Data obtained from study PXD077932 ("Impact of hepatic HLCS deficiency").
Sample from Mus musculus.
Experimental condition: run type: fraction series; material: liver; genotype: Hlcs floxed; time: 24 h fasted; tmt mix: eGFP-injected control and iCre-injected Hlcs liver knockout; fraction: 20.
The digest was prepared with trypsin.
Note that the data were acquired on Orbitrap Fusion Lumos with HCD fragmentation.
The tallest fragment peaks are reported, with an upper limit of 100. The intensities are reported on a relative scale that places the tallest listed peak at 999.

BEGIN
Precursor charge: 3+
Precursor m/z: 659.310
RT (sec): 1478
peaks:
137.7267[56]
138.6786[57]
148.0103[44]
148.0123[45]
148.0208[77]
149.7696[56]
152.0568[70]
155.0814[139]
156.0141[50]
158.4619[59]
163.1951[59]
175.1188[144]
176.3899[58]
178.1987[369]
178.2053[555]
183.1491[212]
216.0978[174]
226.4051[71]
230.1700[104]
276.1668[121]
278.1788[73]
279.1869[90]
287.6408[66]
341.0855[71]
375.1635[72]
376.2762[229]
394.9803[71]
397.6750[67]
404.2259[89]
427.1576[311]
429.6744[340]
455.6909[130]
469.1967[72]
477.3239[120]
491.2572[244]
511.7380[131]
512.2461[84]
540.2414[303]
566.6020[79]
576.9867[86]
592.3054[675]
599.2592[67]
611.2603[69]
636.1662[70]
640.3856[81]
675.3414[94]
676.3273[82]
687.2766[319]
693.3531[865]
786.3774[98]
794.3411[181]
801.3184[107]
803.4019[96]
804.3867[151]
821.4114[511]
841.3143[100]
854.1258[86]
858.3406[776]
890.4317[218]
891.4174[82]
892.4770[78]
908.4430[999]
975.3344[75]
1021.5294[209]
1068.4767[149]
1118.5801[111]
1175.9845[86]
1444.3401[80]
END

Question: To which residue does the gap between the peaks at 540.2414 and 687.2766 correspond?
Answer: The spacing of 147.0352 matches methionine (M) with oxidation, whose residue mass is 147.0354.

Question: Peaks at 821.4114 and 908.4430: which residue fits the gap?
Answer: The gap comes to 87.0316. The residue that fits is serine (S), residue mass 87.0320.

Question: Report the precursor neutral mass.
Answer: It comes to 1974.908 Da, via (m/z − 1.00728) × 3.

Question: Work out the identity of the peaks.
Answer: y1 +R 175.1188, y2 +T 276.1668, y3 +Q 404.2259, y4 +S 491.2572, y5 +T 592.3054, y6 +T 693.3531, y7 +Q 821.4114, y8 +S 908.4430, y9 +I 1021.5294, y10 +P 1118.5801, b4 427.1576, b5 +L 540.2414, b6 +M[+15.9949] 687.2766, b7 +N 801.3184, b8 +G 858.3406, b8^2+ 429.6744, b10 +PI 1068.4767, y6-18 675.3414, y6-17 676.3273, y7-18 803.4019, y7-17 804.3867, y8-18 890.4317, y8-17 891.4174, b8-64 794.3411, b8-17 841.3143, b9-18^2+ 469.1967, a5 512.2461, internal GP 155.0814, internal SQ 216.0978

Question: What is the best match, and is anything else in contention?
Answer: DSSHLM[+15.9949]NGPISQTTSQTR
Reliability: 99%

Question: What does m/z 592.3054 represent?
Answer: The peak at m/z 592.3054 is the ion y5, which here means the last 5 residues (TSQTR), charge 1+.

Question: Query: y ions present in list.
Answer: y1, y2, y3, y4, y5, y6, y7, y8, y9 and y10.